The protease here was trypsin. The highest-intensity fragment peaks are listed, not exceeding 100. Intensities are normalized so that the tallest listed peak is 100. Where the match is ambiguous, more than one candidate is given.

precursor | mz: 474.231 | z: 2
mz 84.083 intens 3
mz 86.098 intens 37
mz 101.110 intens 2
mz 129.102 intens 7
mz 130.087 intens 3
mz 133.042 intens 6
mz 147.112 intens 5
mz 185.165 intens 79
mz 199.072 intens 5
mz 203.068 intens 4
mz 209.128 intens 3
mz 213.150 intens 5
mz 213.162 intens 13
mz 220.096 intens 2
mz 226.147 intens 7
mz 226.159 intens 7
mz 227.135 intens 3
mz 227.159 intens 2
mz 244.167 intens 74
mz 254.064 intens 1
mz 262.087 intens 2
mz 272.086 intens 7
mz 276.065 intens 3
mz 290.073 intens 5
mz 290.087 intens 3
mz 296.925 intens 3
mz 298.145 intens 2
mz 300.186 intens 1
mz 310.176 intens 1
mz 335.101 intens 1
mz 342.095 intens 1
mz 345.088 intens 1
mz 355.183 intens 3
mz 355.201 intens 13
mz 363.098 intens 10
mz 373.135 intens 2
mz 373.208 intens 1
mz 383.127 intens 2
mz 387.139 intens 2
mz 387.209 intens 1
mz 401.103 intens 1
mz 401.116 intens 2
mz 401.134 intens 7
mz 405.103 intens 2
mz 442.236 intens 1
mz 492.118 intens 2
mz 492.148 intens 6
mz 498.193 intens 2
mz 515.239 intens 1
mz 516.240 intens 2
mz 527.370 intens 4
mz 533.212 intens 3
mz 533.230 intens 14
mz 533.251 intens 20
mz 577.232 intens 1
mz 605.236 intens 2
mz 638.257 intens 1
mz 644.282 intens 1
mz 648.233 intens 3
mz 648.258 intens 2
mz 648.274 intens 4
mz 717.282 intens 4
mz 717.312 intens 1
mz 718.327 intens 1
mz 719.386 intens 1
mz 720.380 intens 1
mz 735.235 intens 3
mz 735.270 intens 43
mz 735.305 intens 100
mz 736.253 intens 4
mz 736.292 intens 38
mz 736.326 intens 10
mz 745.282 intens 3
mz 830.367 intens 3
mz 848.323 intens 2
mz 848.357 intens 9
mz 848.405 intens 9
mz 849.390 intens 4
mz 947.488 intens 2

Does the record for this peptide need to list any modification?
Yes, it is modified: carbamidomethylation on C5.

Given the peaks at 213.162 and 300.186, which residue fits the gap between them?
The gap amounts to 87.024; the matching residue is serine (S) at residue mass 87.032.

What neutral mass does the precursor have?
The value is 946.447 Da, the product of (m/z − 1.00728) and 2.

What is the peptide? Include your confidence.
VISDC[+57.0215]EPK (99%)

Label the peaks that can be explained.
immonium K-NH3 84.083 | immonium L/I 86.098 | immonium K 101.110 | y1-H2O 129.102 | y1-NH3 130.087 | immonium C(cam) 133.042 | y1 147.112 | a2 185.165 | int SD 203.068 | b2 213.162 | y2-H2O 226.159 | y2-NH3 227.135 | y2-H2O 13C 227.159 | y2 244.167 | int DC[+57.0215] 276.065 | b3 300.186 | int SDC[+57.0215]-H2O 345.088 | y3-H2O 355.201 | int SDC[+57.0215] 363.098 | y3 373.208 | int C[+57.0215]EP 387.139 | int DC[+57.0215]E 405.103 | y4-H2O 515.239 | y4 533.230 | y5 648.258 | y6-H2O 717.282 | y6 735.305 | y7-H2O 830.367 | y7 848.405

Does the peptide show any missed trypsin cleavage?
Zero.

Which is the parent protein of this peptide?
LOC494811 protein (LOC494811, Q63ZG5), residues 183 to 190; number of other genes with the same peptide: 1.

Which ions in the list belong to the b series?
b2 and b3.

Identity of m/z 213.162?
Peak m/z 213.162 -> b2: the first 2 residues (VI), charge 1+.